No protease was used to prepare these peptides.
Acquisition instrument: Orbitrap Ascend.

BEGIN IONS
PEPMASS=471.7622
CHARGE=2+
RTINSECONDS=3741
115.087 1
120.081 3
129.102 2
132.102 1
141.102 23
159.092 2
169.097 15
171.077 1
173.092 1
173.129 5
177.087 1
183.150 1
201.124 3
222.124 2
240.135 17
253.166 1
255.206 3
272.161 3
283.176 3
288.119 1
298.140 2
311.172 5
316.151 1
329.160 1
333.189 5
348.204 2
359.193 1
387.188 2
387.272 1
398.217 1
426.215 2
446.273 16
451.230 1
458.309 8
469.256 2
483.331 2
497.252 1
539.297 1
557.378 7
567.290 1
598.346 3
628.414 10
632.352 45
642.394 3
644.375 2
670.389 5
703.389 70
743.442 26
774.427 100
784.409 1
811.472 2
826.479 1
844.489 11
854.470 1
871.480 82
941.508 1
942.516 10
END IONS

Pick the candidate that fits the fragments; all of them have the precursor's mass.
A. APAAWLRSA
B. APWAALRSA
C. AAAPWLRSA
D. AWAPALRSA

Best fit: A
b and y ions matched to peaks: 11 for A, 8 for B, 7 for C and 7 for D.

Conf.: 0.99
Annotated peaks: 177.087 y2, 333.189 y3, 446.273 y4, 632.352 y5, 703.389 y6, 774.427 y7, 871.480 y8, 169.097 b2, 240.135 b3, 311.172 b4, 497.252 b5, 222.124 b3-H2O, 141.102 a2, 283.176 a4, 469.256 a5, 942.516 precursor, 329.160 internal-AAW, 426.215 internal-PAAW, 539.297 internal-PAAWL, 159.092 imm. W
Likely interfering peptide: VTDAVALRV (2+, m/z 472.28): 201.124 b2, 316.151 b3, 387.188 b4, 387.272 y3, 458.309 y4, 557.378 y5, 628.414 y6, 743.442 y7, 826.479 b8, 844.489 y8